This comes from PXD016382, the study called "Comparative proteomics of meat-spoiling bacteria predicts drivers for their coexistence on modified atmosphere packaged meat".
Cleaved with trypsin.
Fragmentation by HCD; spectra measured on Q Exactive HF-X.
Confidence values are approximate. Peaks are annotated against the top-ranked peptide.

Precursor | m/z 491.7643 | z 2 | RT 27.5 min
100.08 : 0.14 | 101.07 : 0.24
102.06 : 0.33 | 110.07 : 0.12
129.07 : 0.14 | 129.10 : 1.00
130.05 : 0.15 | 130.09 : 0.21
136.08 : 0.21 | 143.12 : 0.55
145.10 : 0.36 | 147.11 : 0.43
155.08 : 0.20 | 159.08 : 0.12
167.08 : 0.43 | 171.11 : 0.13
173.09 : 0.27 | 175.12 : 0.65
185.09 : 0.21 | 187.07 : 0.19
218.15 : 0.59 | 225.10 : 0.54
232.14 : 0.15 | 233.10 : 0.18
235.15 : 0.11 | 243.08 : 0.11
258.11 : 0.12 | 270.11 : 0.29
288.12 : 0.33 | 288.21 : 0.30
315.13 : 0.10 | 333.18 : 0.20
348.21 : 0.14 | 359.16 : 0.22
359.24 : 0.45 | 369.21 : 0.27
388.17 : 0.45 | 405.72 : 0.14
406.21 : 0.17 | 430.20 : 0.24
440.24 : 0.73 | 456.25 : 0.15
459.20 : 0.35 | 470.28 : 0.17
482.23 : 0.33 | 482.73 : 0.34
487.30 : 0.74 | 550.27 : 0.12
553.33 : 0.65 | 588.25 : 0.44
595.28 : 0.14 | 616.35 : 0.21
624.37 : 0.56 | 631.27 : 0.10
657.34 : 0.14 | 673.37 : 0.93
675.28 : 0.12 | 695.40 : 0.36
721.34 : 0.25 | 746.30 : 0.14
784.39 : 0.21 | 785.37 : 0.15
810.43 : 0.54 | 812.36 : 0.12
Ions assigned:
175.12  y1 +R
232.14  y2 +G
369.21  y3 +H
440.24  y4 +A
553.33  y5 +I
624.37  y6 +A
695.40  y7 +A
348.21  y7(2+)
810.43  y8 +D
405.72  y8(2+)
456.25  y9(2+) +T
173.09  b2 +AT
288.12  b3 +D
359.16  b4 +A
430.20  b5 +A
155.08  b2-H2O
270.11  b3-H2O
145.10  a2
258.11  int DAA
110.07  imm. H
First choice: ATDAAIAHGR
Posterior probability: 99%
Alternatives: none close
Molecular formula: C40H67N15O14; Monoisotopic mass: 981.4992 Da; Precursor mass error: +15.1 ppm; Share of listed intensity explained: 34%; Backbone bonds with an ion: 9 of 9; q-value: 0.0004; Measured neutral mass: 981.514 Da